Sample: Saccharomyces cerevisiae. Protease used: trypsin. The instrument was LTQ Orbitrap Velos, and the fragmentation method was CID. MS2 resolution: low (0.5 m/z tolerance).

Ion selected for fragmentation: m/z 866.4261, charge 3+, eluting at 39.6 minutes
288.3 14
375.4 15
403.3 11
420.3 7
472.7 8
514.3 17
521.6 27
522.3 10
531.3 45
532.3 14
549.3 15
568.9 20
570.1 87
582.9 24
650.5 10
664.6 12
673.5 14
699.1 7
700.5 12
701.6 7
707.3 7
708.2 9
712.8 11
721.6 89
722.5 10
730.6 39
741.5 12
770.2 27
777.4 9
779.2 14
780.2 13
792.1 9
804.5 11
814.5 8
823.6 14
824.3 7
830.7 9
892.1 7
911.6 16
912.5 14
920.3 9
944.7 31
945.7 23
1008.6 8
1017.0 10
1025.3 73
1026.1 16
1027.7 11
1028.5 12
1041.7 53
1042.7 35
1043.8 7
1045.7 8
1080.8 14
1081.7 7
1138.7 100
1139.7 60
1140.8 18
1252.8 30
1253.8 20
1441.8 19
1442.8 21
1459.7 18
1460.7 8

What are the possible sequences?
#1 EGPHQPIGNDHYNPPPFSVPEIR - 0.99

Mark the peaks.
ion	m/z
y2	288.3
y4	514.3
y6	700.5
y8	944.7
y8++	472.7
y9	1041.7
y9++	521.6
y10	1138.7
y10++	570.1
y11	1252.8
y13++	777.4
y16++	920.3
y18++	1025.3
y21+++	804.5
y22+++	823.6
b5	549.3
b10	1045.7
b12++	673.5
b13	1459.7
b13++	730.6
b14++	779.2
b4-H2O	403.3
b5-H2O	531.3
b7-H2O	741.5
b10-NH3	1028.5
b11-H2O++	582.9
b13-H2O	1441.8
b13-H2O++	721.6
y8 isotope	945.7
y10 isotope	1139.7
y11 isotope	1253.8
b13 isotope	1460.7

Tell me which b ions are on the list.
b5, b10, b12, b13 and b14.

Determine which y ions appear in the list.
y2, y4, y6, y8, y9, y10, y11, y13, y16, y18, y21 and y22.